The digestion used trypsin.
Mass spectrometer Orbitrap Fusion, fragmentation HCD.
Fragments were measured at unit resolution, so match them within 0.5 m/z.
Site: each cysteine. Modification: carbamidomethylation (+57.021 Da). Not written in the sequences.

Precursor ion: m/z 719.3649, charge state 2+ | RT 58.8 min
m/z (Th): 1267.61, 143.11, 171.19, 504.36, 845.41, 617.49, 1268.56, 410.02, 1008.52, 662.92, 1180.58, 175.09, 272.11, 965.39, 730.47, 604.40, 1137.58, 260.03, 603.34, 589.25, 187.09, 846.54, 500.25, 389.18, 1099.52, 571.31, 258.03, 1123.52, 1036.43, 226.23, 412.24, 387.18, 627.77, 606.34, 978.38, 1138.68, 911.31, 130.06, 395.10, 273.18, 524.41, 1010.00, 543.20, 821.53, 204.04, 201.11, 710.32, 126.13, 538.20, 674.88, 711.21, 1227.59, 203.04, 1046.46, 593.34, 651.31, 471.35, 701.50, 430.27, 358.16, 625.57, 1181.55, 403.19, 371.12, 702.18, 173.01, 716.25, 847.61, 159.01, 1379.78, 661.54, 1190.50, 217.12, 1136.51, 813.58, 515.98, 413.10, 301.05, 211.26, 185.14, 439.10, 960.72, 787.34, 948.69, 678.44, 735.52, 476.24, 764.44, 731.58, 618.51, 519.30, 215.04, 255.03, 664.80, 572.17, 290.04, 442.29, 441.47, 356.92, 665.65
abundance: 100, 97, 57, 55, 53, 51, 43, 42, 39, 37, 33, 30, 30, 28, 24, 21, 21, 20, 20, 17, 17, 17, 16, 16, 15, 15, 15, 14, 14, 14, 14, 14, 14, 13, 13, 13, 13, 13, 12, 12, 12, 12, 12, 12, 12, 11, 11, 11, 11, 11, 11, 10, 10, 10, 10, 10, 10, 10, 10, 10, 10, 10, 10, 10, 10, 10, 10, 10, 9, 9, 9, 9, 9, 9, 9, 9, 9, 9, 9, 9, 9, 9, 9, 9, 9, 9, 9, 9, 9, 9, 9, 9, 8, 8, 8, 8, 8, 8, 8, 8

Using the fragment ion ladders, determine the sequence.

The precursor ion at m/z 719.3649 carries charge 2+, so its neutral mass is 1436.715 Da.

From the C-terminus, the y series, with water plus one proton (19.018) as its origin:
y1 175.09: +156.07 = R
y2 290.04: +114.95 = D
y3 403.19: +113.15 = L/I
y4 504.36: +101.17 = T
y5 617.49: +113.13 = L/I
y6 730.47: +112.98 = L/I
y7 845.41: +114.94 = D
y8 1008.52: +163.11 = Y
y9 1123.52: +115.00 = D
y10 1180.58: +57.06 = G
y11 1267.61: +87.03 = S
MH+ minus the last y ion: 170.11 = a gap that could be A + V, or G + L/I

The b ions, taken from the N-terminus, build up from a proton (1.007):
b2 171.19: +170.18 = a gap that could be A + V, or G + L/I
b3 258.03: +86.84 = S
b5 430.27: +172.24 = a gap that could be A + T, or D + G
b6 593.34: +163.07 = Y

Combined: {170.18}SGDYDLLTLDR. These steps give only the mass of each gap. Leu and Ile weigh the same, so both are written L.

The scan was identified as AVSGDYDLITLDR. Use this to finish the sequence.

AV accounts for the 170.18 gap (calc. 170.106).
Whole peptide: calculated 1436.715 Da, measured 1436.715.

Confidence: 99%
Fragment matches: {"y_11+": 1267.61, "a_2+": 143.11, "b_2+": 171.19, "y_4+": 504.36, "y_7+": 845.41, "y_5+": 617.49, "y_11+ isotope": 1268.56, "y_8+": 1008.52, "y_10+": 1180.58, "y_1+": 175.09, "y_2-H2O+": 272.11, "y_6+": 730.47, "y_7+ isotope": 846.54, "b_3+": 258.03, "y_9+": 1123.52, "b_5-H2O+": 412.24, "precursor-H2O++": 710.32, "b_6+": 593.34, "b_5+": 430.27, "y_10+ isotope": 1181.55, "y_3+": 403.19, "y_6+ isotope": 731.58, "y_5+ isotope": 618.51, "y_2+": 290.04}